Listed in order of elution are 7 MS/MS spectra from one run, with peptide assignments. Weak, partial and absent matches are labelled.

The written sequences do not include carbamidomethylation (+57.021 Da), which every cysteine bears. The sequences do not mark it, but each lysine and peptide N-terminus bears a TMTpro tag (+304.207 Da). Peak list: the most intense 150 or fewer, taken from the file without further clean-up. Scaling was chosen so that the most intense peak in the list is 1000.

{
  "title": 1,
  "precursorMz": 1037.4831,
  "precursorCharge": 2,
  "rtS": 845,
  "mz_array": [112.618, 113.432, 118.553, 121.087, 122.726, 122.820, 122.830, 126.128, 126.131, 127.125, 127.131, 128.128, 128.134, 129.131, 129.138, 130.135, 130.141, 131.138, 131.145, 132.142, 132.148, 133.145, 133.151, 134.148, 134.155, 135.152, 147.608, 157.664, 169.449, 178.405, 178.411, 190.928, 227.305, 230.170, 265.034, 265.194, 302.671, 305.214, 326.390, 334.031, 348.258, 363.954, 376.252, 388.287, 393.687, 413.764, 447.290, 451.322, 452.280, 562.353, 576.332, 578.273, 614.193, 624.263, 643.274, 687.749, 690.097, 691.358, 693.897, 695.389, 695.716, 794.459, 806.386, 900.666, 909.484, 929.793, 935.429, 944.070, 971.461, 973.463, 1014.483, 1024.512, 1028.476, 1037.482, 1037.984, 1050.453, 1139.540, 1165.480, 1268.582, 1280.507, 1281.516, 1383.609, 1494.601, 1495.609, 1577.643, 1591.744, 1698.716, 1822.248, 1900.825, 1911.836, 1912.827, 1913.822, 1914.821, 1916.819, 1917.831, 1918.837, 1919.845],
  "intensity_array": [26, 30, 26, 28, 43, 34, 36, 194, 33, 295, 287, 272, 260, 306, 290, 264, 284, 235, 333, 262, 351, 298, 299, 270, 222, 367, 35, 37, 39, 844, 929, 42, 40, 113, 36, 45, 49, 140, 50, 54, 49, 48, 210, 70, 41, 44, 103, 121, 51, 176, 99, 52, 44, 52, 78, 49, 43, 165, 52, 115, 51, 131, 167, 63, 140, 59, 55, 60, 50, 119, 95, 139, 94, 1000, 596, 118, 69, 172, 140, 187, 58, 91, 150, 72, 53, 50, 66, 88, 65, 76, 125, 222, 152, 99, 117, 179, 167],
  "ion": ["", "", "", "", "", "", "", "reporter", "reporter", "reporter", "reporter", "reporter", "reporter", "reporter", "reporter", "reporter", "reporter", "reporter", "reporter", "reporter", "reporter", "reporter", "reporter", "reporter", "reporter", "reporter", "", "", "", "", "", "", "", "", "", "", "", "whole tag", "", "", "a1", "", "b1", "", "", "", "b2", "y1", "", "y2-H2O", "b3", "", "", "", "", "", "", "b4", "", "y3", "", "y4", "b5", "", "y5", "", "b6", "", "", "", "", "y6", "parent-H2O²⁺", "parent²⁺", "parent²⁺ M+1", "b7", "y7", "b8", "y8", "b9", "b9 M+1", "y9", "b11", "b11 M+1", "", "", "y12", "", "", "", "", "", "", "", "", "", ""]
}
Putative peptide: AAEDDEDDDVDT[+27.9949]K, highly likely, 90%
Error: -0.1 ppm; Bonds covered: 12 of 12; Taxon: Homo sapiens; Observed mass: 2072.952 Da

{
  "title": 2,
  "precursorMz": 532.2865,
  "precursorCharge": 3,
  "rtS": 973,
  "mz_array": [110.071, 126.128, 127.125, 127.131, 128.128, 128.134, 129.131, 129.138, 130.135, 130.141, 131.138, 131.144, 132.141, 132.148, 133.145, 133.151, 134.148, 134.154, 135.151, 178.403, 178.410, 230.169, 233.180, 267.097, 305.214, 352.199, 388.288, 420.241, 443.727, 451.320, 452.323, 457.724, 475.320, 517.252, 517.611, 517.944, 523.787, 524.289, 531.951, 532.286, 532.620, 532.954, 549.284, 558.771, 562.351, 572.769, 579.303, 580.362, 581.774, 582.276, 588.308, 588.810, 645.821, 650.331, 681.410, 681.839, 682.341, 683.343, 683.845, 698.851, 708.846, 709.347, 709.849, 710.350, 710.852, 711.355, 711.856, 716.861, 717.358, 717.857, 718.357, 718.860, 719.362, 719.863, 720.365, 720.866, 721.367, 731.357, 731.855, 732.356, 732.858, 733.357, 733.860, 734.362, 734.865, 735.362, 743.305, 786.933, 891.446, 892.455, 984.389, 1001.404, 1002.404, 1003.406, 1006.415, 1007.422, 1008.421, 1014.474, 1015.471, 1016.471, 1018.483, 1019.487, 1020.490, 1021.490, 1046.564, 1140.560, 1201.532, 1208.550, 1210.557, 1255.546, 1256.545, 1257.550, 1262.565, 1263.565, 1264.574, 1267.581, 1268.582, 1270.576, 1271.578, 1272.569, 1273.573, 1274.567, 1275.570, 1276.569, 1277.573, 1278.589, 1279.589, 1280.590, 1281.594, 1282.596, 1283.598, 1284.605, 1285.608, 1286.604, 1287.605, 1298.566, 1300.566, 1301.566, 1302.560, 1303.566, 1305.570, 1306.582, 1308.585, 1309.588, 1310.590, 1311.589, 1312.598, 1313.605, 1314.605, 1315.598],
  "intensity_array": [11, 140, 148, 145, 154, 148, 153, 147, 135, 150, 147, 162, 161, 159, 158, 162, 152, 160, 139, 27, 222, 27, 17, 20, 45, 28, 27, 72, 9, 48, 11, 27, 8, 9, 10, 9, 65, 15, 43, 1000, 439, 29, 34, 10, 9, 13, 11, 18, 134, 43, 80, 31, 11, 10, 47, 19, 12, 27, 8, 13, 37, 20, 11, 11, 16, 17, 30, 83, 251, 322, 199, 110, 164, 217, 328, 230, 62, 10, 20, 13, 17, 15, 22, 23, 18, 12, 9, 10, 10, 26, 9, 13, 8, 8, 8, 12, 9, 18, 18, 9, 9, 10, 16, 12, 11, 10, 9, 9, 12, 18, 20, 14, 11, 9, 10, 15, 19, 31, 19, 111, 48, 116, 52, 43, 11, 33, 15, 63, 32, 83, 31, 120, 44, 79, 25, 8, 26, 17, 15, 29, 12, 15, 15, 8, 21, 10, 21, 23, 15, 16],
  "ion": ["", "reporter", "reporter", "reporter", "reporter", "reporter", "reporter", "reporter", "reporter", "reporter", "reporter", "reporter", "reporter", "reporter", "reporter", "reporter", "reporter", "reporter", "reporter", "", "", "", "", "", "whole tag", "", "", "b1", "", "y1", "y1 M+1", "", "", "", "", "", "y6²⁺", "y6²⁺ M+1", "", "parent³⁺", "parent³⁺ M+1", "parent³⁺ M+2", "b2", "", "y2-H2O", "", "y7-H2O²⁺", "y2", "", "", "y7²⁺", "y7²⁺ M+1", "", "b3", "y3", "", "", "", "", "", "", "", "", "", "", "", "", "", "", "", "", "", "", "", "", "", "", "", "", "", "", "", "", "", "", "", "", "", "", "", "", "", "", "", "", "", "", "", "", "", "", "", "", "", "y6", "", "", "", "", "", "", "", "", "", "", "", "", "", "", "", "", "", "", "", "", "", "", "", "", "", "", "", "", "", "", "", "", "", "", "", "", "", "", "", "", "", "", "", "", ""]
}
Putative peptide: DETLETEK plus a sodium ion in place of a proton (+21.982 Da), site not determined, about even, 40%
Observed mass: 1593.838 Da

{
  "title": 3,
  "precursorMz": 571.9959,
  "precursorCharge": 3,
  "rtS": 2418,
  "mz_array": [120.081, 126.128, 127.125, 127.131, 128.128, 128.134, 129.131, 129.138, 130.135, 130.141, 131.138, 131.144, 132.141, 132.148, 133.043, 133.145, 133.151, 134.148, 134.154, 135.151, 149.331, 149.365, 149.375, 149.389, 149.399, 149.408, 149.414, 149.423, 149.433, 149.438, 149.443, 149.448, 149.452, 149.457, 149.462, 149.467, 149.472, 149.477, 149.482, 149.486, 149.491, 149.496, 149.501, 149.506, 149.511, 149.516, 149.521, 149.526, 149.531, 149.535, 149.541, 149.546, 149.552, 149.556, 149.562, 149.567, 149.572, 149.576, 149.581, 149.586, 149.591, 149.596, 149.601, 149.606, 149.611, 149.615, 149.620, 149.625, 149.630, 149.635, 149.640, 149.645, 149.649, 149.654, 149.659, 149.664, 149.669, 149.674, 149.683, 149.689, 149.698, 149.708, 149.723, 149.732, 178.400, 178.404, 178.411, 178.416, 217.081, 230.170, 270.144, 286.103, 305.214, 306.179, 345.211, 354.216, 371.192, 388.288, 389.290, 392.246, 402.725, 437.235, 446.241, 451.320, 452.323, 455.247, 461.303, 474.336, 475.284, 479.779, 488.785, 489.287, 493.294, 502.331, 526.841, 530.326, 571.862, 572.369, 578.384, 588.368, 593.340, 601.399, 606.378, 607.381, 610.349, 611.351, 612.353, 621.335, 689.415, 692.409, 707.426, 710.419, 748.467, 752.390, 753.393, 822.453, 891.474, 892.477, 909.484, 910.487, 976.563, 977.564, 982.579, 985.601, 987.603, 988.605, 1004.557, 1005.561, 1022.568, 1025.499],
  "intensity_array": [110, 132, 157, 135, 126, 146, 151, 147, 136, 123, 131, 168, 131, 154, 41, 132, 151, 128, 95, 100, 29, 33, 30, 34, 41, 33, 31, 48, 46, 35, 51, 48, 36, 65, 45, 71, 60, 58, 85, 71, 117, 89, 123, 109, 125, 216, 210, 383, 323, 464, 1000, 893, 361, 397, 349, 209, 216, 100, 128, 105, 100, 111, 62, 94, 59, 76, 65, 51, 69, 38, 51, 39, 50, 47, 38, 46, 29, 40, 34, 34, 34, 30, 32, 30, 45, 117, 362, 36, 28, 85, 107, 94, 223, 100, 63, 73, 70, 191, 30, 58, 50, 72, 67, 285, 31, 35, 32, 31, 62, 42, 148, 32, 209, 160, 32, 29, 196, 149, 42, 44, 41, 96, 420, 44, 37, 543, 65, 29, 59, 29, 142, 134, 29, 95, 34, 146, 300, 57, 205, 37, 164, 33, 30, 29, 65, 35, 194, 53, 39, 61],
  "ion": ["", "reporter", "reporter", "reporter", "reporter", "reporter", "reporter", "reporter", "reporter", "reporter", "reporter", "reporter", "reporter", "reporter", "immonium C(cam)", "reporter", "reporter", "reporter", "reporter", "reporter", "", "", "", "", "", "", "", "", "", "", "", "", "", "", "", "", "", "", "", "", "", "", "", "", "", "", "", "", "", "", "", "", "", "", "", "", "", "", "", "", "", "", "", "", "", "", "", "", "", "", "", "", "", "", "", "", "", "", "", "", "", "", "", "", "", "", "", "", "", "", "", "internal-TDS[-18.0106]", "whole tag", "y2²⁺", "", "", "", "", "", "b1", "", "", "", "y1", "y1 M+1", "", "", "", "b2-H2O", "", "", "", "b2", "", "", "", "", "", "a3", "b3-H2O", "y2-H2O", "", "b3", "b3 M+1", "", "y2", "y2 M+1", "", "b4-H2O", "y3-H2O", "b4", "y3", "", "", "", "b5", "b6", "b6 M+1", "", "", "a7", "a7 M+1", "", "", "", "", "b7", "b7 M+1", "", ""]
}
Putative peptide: STLTDS[-18.0106]LVCK, about even, 60%; alternatively STLTD[-18.0106]SLVCK, less likely, 10%
The peaks do not settle the modification site.
Observed mass: 1712.966 Da

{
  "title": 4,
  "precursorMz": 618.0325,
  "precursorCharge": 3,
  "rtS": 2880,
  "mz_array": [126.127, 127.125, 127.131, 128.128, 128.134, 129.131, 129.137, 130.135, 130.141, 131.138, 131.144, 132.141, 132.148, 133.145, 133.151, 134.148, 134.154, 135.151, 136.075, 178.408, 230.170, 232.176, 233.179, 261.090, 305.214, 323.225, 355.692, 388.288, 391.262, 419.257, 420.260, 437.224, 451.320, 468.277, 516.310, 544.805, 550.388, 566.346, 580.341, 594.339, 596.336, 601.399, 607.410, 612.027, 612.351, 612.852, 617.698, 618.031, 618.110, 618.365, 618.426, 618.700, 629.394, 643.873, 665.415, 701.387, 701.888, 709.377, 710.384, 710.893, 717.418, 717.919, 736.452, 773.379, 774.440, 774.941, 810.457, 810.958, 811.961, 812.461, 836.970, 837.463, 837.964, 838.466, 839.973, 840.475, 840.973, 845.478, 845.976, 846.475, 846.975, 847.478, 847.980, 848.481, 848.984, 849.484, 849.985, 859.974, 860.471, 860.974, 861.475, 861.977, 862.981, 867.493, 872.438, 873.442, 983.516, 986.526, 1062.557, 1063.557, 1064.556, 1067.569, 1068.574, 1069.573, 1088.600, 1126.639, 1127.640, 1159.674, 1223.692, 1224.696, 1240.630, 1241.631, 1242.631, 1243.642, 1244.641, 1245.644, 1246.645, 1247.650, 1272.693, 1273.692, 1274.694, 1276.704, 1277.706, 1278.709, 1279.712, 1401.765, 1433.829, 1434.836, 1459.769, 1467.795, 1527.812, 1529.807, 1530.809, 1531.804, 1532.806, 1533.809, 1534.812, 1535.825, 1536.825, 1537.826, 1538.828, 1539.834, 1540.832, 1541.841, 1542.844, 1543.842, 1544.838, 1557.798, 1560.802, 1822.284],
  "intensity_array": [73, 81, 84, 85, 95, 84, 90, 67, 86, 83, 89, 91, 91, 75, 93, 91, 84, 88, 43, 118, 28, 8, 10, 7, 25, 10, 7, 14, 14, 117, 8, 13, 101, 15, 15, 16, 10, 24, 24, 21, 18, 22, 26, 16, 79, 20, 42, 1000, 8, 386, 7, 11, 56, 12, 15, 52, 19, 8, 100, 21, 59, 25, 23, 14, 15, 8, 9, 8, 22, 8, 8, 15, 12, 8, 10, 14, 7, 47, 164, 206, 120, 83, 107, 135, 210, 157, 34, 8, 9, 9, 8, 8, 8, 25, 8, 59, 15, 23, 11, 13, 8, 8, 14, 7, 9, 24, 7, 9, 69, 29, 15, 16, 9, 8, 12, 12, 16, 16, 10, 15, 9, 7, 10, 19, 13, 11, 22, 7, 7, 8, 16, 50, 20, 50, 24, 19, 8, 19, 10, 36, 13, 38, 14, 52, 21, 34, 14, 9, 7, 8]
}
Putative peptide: not identified
Observed mass: 1851.076 Da

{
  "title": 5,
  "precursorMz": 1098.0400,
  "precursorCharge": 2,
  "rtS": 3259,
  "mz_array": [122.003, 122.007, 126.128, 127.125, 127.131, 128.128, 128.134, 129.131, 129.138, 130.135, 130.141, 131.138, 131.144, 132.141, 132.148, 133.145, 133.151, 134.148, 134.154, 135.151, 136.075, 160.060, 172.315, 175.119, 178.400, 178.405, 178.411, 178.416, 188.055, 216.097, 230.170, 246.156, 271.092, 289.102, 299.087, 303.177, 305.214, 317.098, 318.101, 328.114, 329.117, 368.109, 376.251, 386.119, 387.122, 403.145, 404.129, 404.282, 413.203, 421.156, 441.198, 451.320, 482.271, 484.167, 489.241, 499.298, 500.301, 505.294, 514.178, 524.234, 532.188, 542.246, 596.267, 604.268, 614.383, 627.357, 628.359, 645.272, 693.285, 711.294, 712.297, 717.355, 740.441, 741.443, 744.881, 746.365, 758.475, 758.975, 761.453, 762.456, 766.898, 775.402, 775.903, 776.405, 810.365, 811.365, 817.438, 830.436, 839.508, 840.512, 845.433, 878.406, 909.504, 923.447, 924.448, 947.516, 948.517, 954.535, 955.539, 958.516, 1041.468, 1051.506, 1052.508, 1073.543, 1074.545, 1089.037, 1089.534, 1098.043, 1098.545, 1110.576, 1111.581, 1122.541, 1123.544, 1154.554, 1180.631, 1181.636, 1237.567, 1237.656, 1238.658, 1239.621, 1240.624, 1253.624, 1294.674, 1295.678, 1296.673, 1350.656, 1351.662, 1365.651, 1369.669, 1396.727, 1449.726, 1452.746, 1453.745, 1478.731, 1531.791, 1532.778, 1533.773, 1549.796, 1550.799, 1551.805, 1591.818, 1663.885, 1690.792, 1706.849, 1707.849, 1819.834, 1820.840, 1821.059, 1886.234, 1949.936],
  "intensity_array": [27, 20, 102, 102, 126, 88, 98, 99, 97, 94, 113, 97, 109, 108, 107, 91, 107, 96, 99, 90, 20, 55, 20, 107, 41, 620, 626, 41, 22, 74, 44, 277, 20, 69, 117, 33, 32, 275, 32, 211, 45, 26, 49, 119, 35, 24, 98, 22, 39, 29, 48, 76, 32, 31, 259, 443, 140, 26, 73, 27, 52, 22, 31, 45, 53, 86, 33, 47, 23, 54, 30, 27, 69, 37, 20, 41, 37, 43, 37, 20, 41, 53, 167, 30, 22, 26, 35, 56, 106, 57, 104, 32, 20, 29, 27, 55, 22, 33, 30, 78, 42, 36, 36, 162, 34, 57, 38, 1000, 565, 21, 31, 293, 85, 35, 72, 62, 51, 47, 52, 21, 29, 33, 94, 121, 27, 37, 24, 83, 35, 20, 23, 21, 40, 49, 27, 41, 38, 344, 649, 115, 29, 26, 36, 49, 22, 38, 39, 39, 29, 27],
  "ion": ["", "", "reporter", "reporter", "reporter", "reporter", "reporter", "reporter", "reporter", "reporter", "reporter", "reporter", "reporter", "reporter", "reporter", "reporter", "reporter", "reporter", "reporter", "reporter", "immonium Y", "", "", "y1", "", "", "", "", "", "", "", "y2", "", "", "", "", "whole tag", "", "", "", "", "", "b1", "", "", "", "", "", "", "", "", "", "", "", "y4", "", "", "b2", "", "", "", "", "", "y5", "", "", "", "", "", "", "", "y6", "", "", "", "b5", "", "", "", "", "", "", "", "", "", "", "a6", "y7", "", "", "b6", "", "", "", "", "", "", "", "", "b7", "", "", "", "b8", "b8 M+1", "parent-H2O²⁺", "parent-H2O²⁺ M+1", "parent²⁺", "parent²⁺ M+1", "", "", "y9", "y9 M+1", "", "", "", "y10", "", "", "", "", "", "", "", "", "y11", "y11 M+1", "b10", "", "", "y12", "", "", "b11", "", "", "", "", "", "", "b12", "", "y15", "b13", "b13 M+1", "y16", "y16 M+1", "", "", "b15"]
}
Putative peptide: AED[-18.0106]GSVIDYELIDQDAR, about even, 55%; alternatively AEDGS[-18.0106]VIDYELIDQDAR, less likely, 30%
The peaks do not settle the modification site.
Taxon: Homo sapiens; Observed mass: 2194.065 Da

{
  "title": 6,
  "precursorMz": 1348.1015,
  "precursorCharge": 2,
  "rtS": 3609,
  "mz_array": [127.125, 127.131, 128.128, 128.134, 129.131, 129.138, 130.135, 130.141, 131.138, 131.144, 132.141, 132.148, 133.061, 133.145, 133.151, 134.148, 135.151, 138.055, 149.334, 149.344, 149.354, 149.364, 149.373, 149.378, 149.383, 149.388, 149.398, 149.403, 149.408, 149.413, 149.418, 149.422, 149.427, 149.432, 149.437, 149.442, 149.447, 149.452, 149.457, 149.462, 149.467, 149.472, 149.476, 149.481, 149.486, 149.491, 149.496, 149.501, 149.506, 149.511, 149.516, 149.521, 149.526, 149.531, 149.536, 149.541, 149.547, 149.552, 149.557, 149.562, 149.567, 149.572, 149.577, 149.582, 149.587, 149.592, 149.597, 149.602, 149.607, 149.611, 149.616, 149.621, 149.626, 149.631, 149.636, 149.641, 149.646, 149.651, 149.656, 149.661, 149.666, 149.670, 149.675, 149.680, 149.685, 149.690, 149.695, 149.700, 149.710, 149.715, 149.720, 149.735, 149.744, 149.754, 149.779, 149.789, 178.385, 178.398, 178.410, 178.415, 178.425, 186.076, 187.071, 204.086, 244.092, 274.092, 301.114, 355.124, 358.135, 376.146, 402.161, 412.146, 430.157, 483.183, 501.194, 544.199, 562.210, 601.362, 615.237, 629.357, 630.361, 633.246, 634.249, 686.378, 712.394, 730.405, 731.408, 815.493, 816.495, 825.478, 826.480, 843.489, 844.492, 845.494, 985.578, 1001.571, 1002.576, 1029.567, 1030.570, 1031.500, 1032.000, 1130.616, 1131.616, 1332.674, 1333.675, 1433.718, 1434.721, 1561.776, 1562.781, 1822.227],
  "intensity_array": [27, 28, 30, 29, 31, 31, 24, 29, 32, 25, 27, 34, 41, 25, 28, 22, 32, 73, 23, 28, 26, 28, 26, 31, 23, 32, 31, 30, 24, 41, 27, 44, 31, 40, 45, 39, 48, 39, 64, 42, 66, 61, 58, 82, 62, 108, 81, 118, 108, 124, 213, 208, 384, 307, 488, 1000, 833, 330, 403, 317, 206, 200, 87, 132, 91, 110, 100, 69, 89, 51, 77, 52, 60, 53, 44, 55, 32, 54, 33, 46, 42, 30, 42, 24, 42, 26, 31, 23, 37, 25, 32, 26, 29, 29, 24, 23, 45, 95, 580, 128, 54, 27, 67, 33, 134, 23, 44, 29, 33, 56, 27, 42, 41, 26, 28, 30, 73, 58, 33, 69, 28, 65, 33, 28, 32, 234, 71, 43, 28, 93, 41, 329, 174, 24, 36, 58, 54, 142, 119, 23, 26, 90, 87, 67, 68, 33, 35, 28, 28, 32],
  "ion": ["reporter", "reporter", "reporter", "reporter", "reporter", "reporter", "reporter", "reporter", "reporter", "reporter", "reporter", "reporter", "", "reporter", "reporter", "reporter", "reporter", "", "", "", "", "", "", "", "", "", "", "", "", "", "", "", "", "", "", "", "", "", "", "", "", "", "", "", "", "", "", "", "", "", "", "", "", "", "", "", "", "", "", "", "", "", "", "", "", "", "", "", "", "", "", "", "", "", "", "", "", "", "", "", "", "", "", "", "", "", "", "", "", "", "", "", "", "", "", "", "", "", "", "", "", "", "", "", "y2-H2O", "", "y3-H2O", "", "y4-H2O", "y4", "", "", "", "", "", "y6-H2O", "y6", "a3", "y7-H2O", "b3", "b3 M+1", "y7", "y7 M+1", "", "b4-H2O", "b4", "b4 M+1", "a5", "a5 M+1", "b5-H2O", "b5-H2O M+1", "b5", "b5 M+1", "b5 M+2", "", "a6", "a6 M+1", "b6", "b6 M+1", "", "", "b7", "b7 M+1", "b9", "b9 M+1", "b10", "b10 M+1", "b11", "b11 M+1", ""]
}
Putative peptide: D[-18.0106]NLTLWTSDTQGDEAEAGEGGEN, less likely, 35%
Observed mass: 2694.188 Da

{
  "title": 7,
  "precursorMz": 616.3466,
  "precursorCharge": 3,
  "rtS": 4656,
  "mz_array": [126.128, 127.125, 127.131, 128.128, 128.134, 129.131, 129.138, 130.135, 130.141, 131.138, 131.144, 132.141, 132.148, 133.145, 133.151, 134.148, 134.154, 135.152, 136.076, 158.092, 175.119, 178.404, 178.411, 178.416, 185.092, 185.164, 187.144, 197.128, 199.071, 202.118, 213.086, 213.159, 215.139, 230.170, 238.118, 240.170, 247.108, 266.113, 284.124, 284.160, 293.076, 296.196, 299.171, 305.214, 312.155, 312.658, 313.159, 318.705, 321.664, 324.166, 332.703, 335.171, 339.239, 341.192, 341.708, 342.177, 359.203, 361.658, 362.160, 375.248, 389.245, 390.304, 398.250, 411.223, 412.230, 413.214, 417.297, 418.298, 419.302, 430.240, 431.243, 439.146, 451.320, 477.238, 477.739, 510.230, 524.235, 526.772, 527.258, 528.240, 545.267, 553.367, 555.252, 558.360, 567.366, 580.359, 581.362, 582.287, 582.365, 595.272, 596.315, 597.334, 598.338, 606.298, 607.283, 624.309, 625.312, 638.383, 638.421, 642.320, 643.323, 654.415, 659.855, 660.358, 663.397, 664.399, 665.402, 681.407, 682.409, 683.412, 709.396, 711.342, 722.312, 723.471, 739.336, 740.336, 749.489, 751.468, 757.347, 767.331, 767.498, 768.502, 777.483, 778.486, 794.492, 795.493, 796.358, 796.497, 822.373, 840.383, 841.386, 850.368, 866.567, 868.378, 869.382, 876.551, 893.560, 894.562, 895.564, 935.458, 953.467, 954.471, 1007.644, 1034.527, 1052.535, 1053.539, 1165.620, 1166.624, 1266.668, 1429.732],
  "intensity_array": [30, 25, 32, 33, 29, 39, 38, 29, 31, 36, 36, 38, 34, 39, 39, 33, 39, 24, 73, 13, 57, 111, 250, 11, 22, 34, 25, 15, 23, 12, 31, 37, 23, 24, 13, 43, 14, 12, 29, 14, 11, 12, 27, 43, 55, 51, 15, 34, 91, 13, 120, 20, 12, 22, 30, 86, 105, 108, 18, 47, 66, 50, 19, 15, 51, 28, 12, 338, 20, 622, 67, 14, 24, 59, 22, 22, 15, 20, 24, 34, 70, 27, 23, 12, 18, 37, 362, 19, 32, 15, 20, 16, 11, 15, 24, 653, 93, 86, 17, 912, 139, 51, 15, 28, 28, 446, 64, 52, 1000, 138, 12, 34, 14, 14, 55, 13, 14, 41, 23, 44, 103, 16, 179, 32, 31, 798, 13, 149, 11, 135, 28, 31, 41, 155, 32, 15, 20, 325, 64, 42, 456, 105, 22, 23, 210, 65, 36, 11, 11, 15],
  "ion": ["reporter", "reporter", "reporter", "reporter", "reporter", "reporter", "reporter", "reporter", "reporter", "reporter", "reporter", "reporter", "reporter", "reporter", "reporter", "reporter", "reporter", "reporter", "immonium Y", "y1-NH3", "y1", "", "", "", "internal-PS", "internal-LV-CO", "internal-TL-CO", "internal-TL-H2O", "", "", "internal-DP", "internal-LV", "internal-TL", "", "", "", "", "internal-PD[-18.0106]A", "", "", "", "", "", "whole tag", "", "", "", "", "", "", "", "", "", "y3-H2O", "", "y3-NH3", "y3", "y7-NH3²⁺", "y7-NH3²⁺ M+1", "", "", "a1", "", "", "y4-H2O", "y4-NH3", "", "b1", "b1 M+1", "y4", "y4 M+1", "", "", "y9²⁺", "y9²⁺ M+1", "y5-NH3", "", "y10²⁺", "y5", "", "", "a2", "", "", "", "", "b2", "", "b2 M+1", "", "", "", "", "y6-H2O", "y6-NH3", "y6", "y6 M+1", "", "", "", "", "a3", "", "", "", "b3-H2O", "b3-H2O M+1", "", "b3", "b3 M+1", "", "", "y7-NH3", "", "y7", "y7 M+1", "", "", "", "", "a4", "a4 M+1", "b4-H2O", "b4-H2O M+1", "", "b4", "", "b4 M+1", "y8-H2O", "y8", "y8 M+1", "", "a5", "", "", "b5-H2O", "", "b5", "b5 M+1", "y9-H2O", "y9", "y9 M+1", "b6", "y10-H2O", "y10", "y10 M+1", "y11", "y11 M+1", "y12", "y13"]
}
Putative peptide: LYTLVLTDPD[-18.0106]APSR, less likely, 35%; alternatively LYTLVLTD[-18.0106]PDAPSR, less likely, 30%; alternatively LYTLVLT[-18.0106]DPDAPSR, less likely, 15%
The peaks do not settle the modification site.
Taxon: Homo sapiens; Observed mass: 1846.018 Da

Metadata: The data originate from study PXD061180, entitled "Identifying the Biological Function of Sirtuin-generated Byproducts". Sample origin: Homo sapiens. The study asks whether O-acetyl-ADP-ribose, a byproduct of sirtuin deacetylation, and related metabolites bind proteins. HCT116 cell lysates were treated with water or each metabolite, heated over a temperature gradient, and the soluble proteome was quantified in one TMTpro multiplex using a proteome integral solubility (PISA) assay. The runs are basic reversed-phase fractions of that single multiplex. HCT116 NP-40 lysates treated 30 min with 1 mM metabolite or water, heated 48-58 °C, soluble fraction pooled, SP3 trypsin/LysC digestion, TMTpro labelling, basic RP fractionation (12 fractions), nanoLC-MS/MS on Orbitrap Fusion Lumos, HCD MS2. Conditions of this sample: strain: HCT116; material: cell lysate; extract: soluble fraction after 48-58 °C heat gradient; multiplexed treatments: water control, O-acetyl-ADP-ribose, ADP-ribose, nicotinamide, NAD, AMP (1 mM each). Proteolysis was carried out with trypsin. MS instrument: Orbitrap Fusion Lumos | fragmentation: HCD.